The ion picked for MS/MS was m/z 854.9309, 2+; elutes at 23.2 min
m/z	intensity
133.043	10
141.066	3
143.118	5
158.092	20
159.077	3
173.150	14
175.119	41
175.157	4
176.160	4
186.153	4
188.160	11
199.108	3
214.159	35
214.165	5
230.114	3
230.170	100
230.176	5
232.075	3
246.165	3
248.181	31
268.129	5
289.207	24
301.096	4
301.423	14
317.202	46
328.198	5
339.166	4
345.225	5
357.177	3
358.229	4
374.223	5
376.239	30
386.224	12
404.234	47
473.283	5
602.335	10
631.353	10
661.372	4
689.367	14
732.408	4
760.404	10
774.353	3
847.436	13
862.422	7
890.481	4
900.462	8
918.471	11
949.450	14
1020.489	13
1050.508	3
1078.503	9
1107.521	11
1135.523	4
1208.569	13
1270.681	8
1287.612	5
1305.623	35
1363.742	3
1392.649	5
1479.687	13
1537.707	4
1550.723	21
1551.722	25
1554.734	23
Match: (tmt)-SSPTSASAC(cam)GTQGLR
Confidence: very high
Mods: a TMT 6/10/11-plex tag on the N-terminus and carbamidomethylation on C9; Calculated mass: 1707.8413 Da; Precursor error: +3.5 ppm; Share of listed intensity explained: 69%; Backbone bonds with an ion: 13 of 14; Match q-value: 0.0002; Protein match: Neuron navigator 3 (Nav3, Q80TN7); Organism: Mus musculus; Neutral mass: 1707.847 Da; Stretches of unproven order: G13-L14
Annotation: 175.119 [y_1], 345.225 [y_3], 473.283 [y_4], 631.353 [y_6], 862.422 [y_8], 949.450 [y_9], 1020.489 [y_10], 1107.521 [y_11], 1208.569 [y_12], 1305.623 [y_13], 1392.649 [y_14], 317.202 [b_1], 404.234 [b_2], 602.335 [b_4], 689.367 [b_5], 760.404 [b_6], 847.436 [b_7], 918.471 [b_8], 1078.503 [b_9], 1135.523 [b_10], 158.092 [y_1-17], 328.198 [y_3-17], 774.353 [y_7-17], 1287.612 [y_13-18], 386.224 [b_2-18], 900.462 [b_8-18], 289.207 [a_1], 376.239 [a_2], 661.372 [a_5], 732.408 [a_6], 890.481 [a_8], 1050.508 [a_9], 141.066 [internal SA-18], 159.077 [internal SA], 199.108 [internal PT], 230.114 [internal TQ], 232.075 [internal AC(cam)], 357.177 [internal PTSA], 133.043 [Imm-C(cam)], 230.170 [tag ion]

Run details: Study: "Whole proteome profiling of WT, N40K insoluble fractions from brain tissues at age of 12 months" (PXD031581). The analysed material came from Mus musculus. Experimental condition: run type: fraction series; material: hippocampus; time: 12 months of age; extract: RIPA-insoluble fraction (8 M urea, 2% SDS); tmt mix: wild type and N40K transgenic; fraction: 28. The sample was digested using trypsin. These are HCD spectra acquired on Q Exactive HF.